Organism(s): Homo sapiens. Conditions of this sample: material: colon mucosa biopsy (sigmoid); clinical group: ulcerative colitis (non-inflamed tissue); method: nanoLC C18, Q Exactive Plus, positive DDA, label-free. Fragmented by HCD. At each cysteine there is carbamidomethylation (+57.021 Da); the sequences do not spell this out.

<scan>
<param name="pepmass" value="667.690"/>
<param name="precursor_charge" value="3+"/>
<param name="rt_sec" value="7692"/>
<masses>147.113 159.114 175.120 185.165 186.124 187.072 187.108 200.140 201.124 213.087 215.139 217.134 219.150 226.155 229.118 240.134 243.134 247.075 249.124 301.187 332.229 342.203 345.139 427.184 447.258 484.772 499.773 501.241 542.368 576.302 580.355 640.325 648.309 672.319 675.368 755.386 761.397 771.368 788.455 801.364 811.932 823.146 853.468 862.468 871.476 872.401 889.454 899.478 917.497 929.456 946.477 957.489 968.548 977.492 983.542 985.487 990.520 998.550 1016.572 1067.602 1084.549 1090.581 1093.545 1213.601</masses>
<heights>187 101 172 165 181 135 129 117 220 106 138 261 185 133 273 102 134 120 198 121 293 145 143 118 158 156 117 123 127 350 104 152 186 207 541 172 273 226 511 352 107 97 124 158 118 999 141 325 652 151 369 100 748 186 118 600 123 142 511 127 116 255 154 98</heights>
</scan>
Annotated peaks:
m/z 147.113: y(1)
m/z 332.229: y(3)
m/z 447.258: y(4)
m/z 576.302: y(5)
m/z 675.368: y(6)
m/z 788.455: y(7)
m/z 917.497: y(8)
m/z 1016.572: y(9)
m/z 672.319: b(6)
m/z 801.364: b(7)
m/z 872.401: b(8)
m/z 985.487: b(9)
m/z 1084.549: b(10)
m/z 1213.601: b(11)
m/z 899.478: y(8)-H2O
m/z 998.550: y(9)-H2O
m/z 499.773: y(9)-H2O²⁺
m/z 240.134: b(2)-H2O
m/z 957.489: a(9)
m/z 186.124: int(GK)
m/z 187.072: int(GE)
m/z 201.124: int(EV-CO)
m/z 215.139: int(EL-CO)
m/z 229.118: int(EV)
m/z 243.134: int(EL)
m/z 342.203: int(IVE)
Proposed sequence: KEEVGEEAIVELVEN[Deamidated]GKK
Certainty: high
Modifications: deamidation on N15
Molecular formula: C86H145N21O33
Matched intensity: 54%
Bonds covered: 11 of 17
Protein: Myosin-9 (MYH9, P35579)
Protein positions: 47-64
Taxon: Homo sapiens
Observed mass: 2000.048 Da
Order taken from the database: K1-E6, G16-K17